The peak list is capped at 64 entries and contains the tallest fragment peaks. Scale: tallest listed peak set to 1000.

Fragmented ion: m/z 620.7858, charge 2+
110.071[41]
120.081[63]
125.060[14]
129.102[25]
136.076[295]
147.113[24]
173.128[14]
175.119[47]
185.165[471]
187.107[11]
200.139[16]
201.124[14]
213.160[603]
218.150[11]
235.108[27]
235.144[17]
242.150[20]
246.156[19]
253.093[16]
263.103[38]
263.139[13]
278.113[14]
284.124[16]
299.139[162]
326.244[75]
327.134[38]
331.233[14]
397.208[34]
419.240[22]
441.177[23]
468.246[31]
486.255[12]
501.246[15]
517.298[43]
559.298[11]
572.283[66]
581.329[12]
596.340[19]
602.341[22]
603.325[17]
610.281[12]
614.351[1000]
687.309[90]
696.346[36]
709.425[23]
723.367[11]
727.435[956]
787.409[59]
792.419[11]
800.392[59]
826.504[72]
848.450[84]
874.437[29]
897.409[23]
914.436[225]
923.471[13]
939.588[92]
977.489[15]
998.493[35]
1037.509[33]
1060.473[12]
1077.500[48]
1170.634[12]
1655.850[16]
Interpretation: YYNLDAYYR (secure)
Modifications: none
Elemental formula: C59H77N13O17
Calculated mass: 1239.5560 Da
Precursor mass error: +0.8 ppm
Explained intensity: 20%
Cleavages seen: 7 of 8
Residues whose order the peaks leave open: none
Peak assignments: Imm-Y = 136.076 | y1 = 175.119 | a2 = 299.139 | b2 = 327.134 | b3 = 441.177 | y3 = 501.246 | y4 = 572.283 | y5 = 687.309 | y6 = 800.392 | y7-17 = 897.409 | y7 = 914.436 | y8-17 = 1060.473 | y8 = 1077.500

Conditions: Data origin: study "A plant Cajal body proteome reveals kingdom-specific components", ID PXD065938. The sample material stems from Nicotiana benthamiana. The sample: material: leaf nuclear fractions and isolated Cajal bodies; extract: fluorescence-activated sorted nuclei and particles, crosslink reversed; method: label-free, Orbitrap Exploris 480, top20 HCD; pooled peak list. Proteolysis was carried out with trypsin. The software merged each recognised isotope cluster into one peak at charge 1.